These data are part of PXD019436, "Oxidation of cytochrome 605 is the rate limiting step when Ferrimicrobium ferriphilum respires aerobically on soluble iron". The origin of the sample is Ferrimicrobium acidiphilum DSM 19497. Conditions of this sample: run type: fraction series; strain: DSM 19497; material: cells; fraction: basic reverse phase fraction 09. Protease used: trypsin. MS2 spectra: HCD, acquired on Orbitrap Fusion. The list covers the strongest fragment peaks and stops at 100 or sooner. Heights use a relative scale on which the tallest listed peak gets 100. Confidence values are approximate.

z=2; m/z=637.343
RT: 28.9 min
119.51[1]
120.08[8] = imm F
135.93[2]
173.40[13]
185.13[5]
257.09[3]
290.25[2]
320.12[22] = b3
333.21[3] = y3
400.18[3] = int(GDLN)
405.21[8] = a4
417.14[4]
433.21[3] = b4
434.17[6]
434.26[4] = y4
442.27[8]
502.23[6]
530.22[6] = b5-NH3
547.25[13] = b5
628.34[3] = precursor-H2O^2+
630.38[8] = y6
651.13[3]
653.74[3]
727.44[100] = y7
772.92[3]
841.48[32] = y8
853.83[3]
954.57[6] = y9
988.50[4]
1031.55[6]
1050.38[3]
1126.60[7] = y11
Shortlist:
1. FGDLNPPVTSVK (prob. 99%)
Molecular formula: C58H92N14O18; Calculated mass: 1272.6714 Da; Bond coverage: 7 of 11; Taxon: Ferrimicrobium acidiphilum; Observed mass: 1272.671 Da; Specificity: one end was not made by the enzyme; Residues whose order the peaks leave open: G2-D3, P7-V8, S10-K12